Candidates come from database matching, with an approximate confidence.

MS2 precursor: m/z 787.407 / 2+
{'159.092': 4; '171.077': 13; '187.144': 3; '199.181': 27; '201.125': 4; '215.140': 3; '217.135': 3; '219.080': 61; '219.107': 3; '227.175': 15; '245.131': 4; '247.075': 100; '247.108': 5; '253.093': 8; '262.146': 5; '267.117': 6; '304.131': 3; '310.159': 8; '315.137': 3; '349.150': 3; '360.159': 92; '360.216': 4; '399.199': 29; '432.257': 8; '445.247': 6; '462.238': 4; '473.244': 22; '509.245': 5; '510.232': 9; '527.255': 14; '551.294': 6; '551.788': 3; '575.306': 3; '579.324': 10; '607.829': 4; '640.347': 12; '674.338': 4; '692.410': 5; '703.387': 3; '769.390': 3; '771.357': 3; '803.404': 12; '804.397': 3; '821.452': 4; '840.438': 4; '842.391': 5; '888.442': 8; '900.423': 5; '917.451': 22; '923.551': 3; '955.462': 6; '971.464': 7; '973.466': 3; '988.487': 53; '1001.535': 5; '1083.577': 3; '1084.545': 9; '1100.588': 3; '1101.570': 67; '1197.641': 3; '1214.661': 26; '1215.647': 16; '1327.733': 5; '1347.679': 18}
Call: DMLILANYLQHDK (confidence 99%)
Elemental formula: C70H112N18O21S | Calculated monoisotopic mass: 1572.7970 Da | Bond coverage: 9 of 12 | Order not shown by the fragments: D1-M2, H11-K13
Marked peaks:
{'159.092': 4 [?]; '171.077': 13 [?]; '187.144': 3 [?]; '199.181': 27 [LI-CO internal]; '201.125': 4 [?]; '215.140': 3 [?]; '217.135': 3 [?]; '219.080': 61 [a2+]; '219.107': 3 [?]; '227.175': 15 [LI internal]; '245.131': 4 [ML internal]; '247.075': 100 [b2+]; '247.108': 5 [?]; '253.093': 8 [HD internal]; '262.146': 5 [?]; '267.117': 6 [?]; '304.131': 3 [?]; '310.159': 8 [?]; '315.137': 3 [?]; '349.150': 3 [ANY internal]; '360.159': 92 [b3+]; '360.216': 4 [?]; '399.199': 29 [y3+]; '432.257': 8 [?]; '445.247': 6 [a4+]; '462.238': 4 [LANY internal]; '473.244': 22 [b4+]; '509.245': 5 [y4-H2O+]; '510.232': 9 [y4-NH3+]; '527.255': 14 [y4+]; '551.294': 6 [y9++]; '551.788': 3 [?]; '575.306': 3 [?]; '579.324': 10 [?]; '607.829': 4 [y10++]; '640.347': 12 [y5+]; '674.338': 4 [?]; '692.410': 5 [?]; '703.387': 3 [?]; '769.390': 3 [?]; '771.357': 3 [?]; '803.404': 12 [y6+]; '804.397': 3 [?]; '821.452': 4 [?]; '840.438': 4 [?]; '842.391': 5 [?]; '888.442': 8 [?]; '900.423': 5 [y7-NH3+]; '917.451': 22 [y7+]; '923.551': 3 [?]; '955.462': 6 [?]; '971.464': 7 [y8-NH3+]; '973.466': 3 [?]; '988.487': 53 [y8+]; '1001.535': 5 [?]; '1083.577': 3 [?]; '1084.545': 9 [y9-NH3+]; '1100.588': 3 [?]; '1101.570': 67 [y9+]; '1197.641': 3 [y10-NH3+]; '1214.661': 26 [y10+]; '1215.647': 16 [?]; '1327.733': 5 [y11+]; '1347.679': 18 [?]}

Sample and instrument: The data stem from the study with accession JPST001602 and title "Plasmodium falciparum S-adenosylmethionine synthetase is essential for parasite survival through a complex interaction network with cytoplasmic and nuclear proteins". Sample conditions: organism: Plasmodium falciparum; strain: NF54; extract: streptavidin pull-down of biotinylated proteins; method: nanoLC-MS/MS Orbitrap Exploris 480 DDA positive mode. Digestion enzyme: trypsin. The data were collected using HCD fragmentation.